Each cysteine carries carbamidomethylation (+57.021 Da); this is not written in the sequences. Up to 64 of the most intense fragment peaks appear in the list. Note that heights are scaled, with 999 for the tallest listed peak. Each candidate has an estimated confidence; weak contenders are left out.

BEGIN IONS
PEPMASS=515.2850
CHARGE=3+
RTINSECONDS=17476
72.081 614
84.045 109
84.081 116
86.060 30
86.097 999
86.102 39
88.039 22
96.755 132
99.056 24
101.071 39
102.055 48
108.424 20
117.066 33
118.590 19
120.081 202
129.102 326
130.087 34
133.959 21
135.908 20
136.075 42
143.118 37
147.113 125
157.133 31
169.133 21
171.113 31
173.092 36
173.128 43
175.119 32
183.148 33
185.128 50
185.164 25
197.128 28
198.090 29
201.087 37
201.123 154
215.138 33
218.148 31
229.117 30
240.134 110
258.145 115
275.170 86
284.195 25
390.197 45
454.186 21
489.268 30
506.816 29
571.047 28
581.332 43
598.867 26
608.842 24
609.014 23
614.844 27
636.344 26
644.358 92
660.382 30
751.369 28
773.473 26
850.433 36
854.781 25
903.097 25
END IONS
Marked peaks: 147.113: y1, 275.170: y2, 390.197: y3, 489.268: y4, 636.344: y5, 751.369: y6, 850.433: y7, 171.113: b2, 284.195: b3, 581.332: b6, 129.102: y1-18, 130.087: y1-17, 258.145: y2-17, 143.118: a2, 157.133: internal AL-28, 173.092: internal AE-28, 185.128: internal AL, 201.087: internal AE, 72.081: immonium V, 84.045: immonium E-18, 84.081: immonium K-17, 86.097: immonium L/I, 88.039: immonium D, 101.071: immonium Q, 102.055: immonium E, 120.081: immonium F
Shortlist: {"VALAEPLVDFVDQK": 0.99}
Modified residues: none
Molecular formula: C71H114N16O22
Calculated monoisotopic mass: 1542.8294 Da
Matched intensity: 71%
Bond coverage: 10 of 13

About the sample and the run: Sample organism: Trichoplax sp. H2. The digest was prepared with trypsin. Which instrument and fragmentation? Q Exactive and HCD.